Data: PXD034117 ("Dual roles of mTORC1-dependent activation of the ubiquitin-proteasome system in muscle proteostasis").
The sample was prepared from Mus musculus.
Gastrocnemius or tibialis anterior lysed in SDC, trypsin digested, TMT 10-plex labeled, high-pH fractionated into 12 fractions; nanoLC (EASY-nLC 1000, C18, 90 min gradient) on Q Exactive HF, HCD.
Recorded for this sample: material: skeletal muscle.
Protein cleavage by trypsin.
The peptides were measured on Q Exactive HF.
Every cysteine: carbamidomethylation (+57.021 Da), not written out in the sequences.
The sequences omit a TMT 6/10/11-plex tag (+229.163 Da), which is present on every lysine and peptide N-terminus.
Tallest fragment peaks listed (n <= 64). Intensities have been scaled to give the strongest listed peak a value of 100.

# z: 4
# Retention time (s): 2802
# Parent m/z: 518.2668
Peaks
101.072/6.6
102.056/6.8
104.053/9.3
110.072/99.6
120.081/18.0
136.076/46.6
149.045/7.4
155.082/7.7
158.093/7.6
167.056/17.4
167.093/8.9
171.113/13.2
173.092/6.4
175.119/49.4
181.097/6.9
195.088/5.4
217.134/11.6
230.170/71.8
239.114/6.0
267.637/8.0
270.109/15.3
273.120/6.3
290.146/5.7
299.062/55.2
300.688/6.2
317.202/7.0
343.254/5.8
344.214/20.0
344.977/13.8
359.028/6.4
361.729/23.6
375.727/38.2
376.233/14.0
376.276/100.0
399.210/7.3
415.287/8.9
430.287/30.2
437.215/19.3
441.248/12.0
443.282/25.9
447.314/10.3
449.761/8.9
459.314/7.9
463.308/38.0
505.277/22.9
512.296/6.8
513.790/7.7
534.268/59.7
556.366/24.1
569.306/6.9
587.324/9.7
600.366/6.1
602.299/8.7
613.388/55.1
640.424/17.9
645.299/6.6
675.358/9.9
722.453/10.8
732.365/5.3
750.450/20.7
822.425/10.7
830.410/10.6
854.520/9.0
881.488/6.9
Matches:
1. NVLGHMQQGGSPTPFDR [0.99]
Modified residues: only the fixed ones
Molecular formula: C86[13C]4H141N26[15N]O27S
Matched intensity: 53%
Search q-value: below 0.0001
Species: Mus musculus
Marked peaks: 175.12 = y1, 290.15 = y2, 437.22 = y3, 534.27 = y4, 267.64 = y4(2+), 732.37 = y6, 344.21 = b1, 443.28 = b2, 556.37 = b3, 613.39 = b4, 750.45 = b5, 375.73 = b5(2+), 881.49 = b6, 441.25 = b6(2+), 505.28 = b7(2+), 569.31 = b8(2+), 158.09 = y1-NH3, 273.12 = y2-NH3, 415.29 = a2, 722.45 = a5, 167.09 = internal-GH-CO, 171.11 = internal-LG, 195.09 = internal-GH, 101.07 = imm Q, 104.05 = imm M, 110.07 = imm H, 120.08 = imm F, 230.17 = whole tag